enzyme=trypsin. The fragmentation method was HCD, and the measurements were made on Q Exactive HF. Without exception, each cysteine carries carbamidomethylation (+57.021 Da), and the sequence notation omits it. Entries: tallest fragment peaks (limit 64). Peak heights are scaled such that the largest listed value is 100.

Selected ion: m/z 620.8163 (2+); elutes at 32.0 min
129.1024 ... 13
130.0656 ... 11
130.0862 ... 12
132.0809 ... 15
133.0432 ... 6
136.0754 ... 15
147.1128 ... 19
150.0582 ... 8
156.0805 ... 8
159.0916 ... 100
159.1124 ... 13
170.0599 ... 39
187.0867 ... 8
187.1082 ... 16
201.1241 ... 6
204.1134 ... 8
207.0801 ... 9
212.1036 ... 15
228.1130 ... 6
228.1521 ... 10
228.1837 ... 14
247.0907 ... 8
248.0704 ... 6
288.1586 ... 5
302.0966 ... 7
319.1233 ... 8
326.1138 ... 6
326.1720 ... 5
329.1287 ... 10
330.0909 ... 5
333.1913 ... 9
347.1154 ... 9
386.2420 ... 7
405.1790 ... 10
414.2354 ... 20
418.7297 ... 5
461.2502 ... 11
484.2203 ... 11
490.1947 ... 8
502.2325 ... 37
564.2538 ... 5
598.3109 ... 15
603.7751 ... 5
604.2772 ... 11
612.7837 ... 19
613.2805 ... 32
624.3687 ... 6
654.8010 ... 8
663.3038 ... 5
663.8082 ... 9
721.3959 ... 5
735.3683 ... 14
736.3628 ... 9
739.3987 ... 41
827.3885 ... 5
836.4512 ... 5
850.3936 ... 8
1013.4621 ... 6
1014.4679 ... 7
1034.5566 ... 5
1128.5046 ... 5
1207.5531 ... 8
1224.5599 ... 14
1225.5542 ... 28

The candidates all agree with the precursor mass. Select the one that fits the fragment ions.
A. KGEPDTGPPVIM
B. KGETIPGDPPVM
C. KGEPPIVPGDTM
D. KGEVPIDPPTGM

Answer: D, KGEVPIDPPTGM. Counting the matched b and y ions gives 1 for A, 1 for B, 1 for C and 11 for D.

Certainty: 99%
Peaks accounted for: 739.3987 [b7], 502.2325 [y5], 414.2354 [b4], 484.2203 [y5-H2O], 405.1790 [y4], 207.0801 [y2], 150.0582 [y1], 386.2420 [a4], 624.3687 [b6], 418.7297 [b8^2+], 836.4512 [b8], 326.1720 [internal EVP], 827.3885 [y8], 1034.5566 [b10]